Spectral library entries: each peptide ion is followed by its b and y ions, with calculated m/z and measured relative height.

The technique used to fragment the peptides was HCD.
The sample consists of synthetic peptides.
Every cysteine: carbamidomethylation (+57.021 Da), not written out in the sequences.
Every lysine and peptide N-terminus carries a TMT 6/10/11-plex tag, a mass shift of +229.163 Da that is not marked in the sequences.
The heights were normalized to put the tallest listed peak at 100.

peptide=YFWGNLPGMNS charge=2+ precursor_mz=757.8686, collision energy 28
220.09 -> 12 y2;
393.23 -> 4 b1;
505.21 -> 83 y5;
540.30 -> 6 b2;
618.29 -> 8 y6;
726.38 -> 4 b3;
783.40 -> 6 b4;
897.45 -> 46 b5;
1010.53 -> 100 b6;
1164.60 -> 8 b8;
1295.64 -> 6 b9

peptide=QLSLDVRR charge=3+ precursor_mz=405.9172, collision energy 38
166.11 -> 2 y2++;
175.12 -> 26 y1;
215.65 -> 100 y3++;
273.16 -> 1 y4++;
331.22 -> 1 y2;
358.23 -> 27 b1;
373.22 -> 2 y6++;
429.76 -> 2 y7++;
430.29 -> 2 y3;
471.31 -> 11 b2;
545.32 -> 1 y4;
558.34 -> 10 b3;
671.43 -> 2 b4;
786.46 -> 9 b5

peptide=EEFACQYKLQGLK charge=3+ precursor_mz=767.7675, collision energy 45
359.21 -> 72 b1;
376.28 -> 68 y1;
488.26 -> 100 b2;
489.36 -> 16 y2;
546.38 -> 46 y3;
572.89 -> 2 y6++;
635.32 -> 67 b3;
654.43 -> 5 y7++;
674.44 -> 22 y4;
706.36 -> 52 b4;
718.46 -> 1 y8++;
757.89 -> 11 b8++;
787.52 -> 23 y5;
798.47 -> 3 y9++;
814.43 -> 4 b9++;
866.39 -> 32 b5;
878.46 -> 3 b10++;
906.97 -> 1 b11++;
994.45 -> 39 b6;
1144.78 -> 2 y6;
1157.51 -> 17 b7

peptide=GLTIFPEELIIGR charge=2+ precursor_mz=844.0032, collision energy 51
175.12 -> 42 y1;
232.14 -> 17 y2;
287.19 -> 78 b1;
345.22 -> 10 y3;
400.28 -> 61 b2;
458.31 -> 10 y4;
501.32 -> 100 b3;
571.39 -> 11 y5;
614.41 -> 55 b4;
700.44 -> 5 y6;
761.48 -> 27 b5;
926.53 -> 3 y8;
987.57 -> 3 b7;
1116.61 -> 1 b8

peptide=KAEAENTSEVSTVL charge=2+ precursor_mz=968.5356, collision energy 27
231.17 -> 6 y2;
332.22 -> 1 y3;
419.25 -> 3 y4;
518.32 -> 1 y5;
587.43 -> 3 b1;
601.84 -> 7 b7++;
645.36 -> 9 b8++;
658.47 -> 1 b2;
709.88 -> 76 b9++;
759.41 -> 100 b10++;
787.51 -> 4 b3;
802.93 -> 49 b11++;
835.44 -> 41 y8;
853.45 -> 35 b12++;
858.54 -> 1 b4;
902.99 -> 28 b13++;
987.59 -> 4 b5;
1101.63 -> 1 b6;
1202.68 -> 1 b7;
1289.71 -> 1 b8;
1418.75 -> 4 b9;
1517.82 -> 3 b10

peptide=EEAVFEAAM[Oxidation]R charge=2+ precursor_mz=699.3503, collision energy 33
175.12 -> 66 y1;
359.21 -> 47 b1;
464.23 -> 20 y4;
488.26 -> 44 b2;
559.29 -> 38 b3;
658.36 -> 100 b4;
740.34 -> 6 y6;
805.43 -> 37 b5;
839.41 -> 5 y7;
910.45 -> 6 y8;
934.47 -> 58 b6;
1005.51 -> 32 b7;
1039.49 -> 4 y9;
1076.55 -> 22 b8

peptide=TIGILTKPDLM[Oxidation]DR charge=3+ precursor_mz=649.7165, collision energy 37
175.12 -> 71 y1;
290.15 -> 8 y2;
331.22 -> 30 b1;
444.30 -> 17 b2;
501.32 -> 26 b3;
550.27 -> 20 y4;
560.31 -> 1 y7++;
593.40 -> 64 b7++;
610.83 -> 2 y8++;
614.41 -> 34 b4;
641.93 -> 1 b8++;
667.37 -> 3 y9++;
699.44 -> 100 b9++;
727.49 -> 17 b5;
752.42 -> 4 y11++;
755.98 -> 12 b10++;
762.35 -> 8 y6;
808.97 -> 6 y12++;
828.54 -> 13 b6;
887.02 -> 7 b12++;
1220.65 -> 1 y8

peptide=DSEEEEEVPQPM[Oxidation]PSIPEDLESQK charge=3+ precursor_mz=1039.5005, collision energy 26
376.28 -> 7 y1;
504.33 -> 3 y2;
561.27 -> 1 b3;
587.81 -> 24 y8++;
591.37 -> 7 y3;
644.35 -> 3 y9++;
690.31 -> 3 b4;
720.41 -> 4 y4;
736.40 -> 27 y11++;
819.36 -> 6 b5;
833.49 -> 4 y5;
858.44 -> 84 y13++;
948.40 -> 4 b6;
971.00 -> 51 y15++;
1020.53 -> 1 y16++;
1077.44 -> 34 b7;
1174.62 -> 66 y8;
1176.51 -> 100 b8;
1287.70 -> 3 y9;
1401.62 -> 30 b10;
1471.78 -> 18 y11;
1645.71 -> 1 b12;
1715.87 -> 3 y13